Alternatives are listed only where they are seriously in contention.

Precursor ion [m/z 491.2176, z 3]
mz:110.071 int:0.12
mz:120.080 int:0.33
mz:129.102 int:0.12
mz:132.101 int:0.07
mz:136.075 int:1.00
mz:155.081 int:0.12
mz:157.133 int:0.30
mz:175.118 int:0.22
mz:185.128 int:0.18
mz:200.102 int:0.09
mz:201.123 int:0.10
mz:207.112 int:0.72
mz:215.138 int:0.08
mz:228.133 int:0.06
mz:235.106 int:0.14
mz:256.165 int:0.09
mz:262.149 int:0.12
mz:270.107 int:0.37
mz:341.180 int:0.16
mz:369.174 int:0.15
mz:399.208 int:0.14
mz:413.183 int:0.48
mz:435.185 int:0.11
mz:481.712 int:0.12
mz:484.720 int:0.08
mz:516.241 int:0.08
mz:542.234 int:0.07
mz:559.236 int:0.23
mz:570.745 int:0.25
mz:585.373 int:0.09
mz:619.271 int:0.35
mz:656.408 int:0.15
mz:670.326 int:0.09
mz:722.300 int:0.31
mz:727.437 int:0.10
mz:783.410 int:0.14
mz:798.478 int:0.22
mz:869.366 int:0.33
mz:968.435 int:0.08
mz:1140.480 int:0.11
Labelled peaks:
110.071: H immonium
120.080: F immonium
136.075: Y immonium
155.081: internal-PG
175.118: y1
207.112: a2
235.106: b2
262.149: y2
270.107: internal-PGD
369.174: internal-PGDV
399.208: y3
413.183: y10^3+
435.185: y6^2+
484.720: y7^2+
516.241: internal-PGDVF
542.234: y8^2+
559.236: y4
570.745: y9^2+
619.271: y10^2+
722.300: y5
869.366: y6
968.435: y7
1140.480: y9
Match: AYPGDVFYC(cam)HSR
Confidence: confident, 99%
Chemical formula: C66H90N18O19S
Precursor error: -2.8 ppm
Intensity explained: 73%
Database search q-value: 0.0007

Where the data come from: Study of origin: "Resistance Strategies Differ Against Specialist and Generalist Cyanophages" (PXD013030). The sample: organism: Synechococcus; treatment: cyanophage infection. Digested with trypsin. For these measurements the instrument was Q Exactive and fragmentation was done by HCD.